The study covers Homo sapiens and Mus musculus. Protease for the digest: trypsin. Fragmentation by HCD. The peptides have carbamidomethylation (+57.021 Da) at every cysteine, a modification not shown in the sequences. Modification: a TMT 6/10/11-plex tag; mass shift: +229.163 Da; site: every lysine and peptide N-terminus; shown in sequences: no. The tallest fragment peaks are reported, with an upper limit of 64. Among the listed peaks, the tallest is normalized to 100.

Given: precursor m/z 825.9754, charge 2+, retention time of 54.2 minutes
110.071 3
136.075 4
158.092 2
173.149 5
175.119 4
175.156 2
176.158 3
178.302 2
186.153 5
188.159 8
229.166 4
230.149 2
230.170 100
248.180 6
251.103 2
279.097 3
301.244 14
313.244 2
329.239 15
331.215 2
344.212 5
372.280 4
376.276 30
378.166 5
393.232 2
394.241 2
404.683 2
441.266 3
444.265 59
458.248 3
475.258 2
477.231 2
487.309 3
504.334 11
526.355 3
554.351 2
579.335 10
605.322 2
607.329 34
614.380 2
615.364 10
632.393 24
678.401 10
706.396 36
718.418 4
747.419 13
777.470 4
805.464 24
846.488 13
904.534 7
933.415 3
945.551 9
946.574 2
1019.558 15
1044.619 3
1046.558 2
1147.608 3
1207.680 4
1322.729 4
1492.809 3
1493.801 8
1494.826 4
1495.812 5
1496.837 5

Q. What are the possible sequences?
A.
1. VDYVVVDQQK (confidence 0.99)

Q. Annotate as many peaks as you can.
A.
- 136.075: immonium Y
- 230.170: intact tag
- 251.103: internal-DY-CO
- 279.097: internal-DY
- 301.244: a1
- 329.239: b1
- 376.276: y1
- 378.166: internal-DYV
- 444.265: b2
- 477.231: internal-DYVV
- 487.309: y2-NH3
- 504.334: y2
- 579.335: a3
- 607.329: b3
- 614.380: y3-H2O
- 615.364: y3-NH3
- 632.393: y3
- 678.401: a4
- 706.396: b4
- 747.419: y4
- 777.470: a5
- 805.464: b5
- 846.488: y5
- 904.534: b6
- 945.551: y6
- 1019.558: b7
- 1044.619: y7
- 1147.608: b8
- 1207.680: y8

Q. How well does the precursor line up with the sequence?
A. Calculated m/z 825.9770 implies an error of -1.9 ppm.

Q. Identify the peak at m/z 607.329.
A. The m/z 607.329 peak is b3, meaning the first 3 residues (VDY), charge 1+.